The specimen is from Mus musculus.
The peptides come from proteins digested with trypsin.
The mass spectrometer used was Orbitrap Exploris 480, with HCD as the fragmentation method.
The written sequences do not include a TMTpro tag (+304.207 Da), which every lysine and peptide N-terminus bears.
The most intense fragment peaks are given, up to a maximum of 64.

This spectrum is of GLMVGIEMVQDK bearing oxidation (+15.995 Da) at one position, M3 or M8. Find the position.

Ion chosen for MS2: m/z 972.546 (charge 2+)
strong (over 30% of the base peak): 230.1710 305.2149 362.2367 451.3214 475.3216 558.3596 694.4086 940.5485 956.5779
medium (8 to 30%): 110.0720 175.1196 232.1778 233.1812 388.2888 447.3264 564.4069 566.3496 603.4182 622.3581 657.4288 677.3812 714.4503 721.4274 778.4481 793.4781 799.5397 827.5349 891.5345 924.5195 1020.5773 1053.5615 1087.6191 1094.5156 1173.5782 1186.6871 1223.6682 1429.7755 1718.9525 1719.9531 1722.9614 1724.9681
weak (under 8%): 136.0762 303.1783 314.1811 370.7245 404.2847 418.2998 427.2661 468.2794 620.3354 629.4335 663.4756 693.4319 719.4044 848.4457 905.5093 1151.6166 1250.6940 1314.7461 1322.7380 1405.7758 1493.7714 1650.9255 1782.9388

The fragment evidence, b3+ at 622.3581, y5+ at 924.5195 and y8+ at 1223.6682, agrees with M3 but not with M8. Site assignment: M3 (GLM[Oxidation]VGIEMVQDK).

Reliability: 0.99
Ions assigned: 305.2149 (cleaved tag), 362.2367 (b1+), 447.3264 (a2+), 451.3214 (y1+), 475.3216 (b2+), 558.3596 (b3-CH4SO+), 566.3496 (y2+), 622.3581 (b3+), 657.4288 (b4-CH4SO+), 677.3812 (y3-NH3+), 693.4319 (a4+), 694.4086 (y3+), 714.4503 (b5-CH4SO+), 721.4274 (b4+), 778.4481 (b5+), 793.4781 (y4+), 827.5349 (b6-CH4SO+), 891.5345 (b6+), 924.5195 (y5+), 940.5485 (prec-CH4SO++), 956.5779 (b7-CH4SO+), 1020.5773 (b7+), 1053.5615 (y6+), 1087.6191 (b8-CH4SO+), 1151.6166 (b8+), 1186.6871 (b9-CH4SO+), 1223.6682 (y8+), 1250.6940 (b9+), 1314.7461 (b10-CH4SO+), 1322.7380 (y9+), 1405.7758 (y10-CH4SO+), 1429.7755 (b11-CH4SO+), 1493.7714 (b11+)
Likely co-fragmented peptide: SNNVEMDWVLK [z=2] - 564.4069 (y2+), 620.3354 (b3+), 663.4756 (y3+), 719.4044 (b4+), 848.4457 (b5+), 1094.5156 (b7+)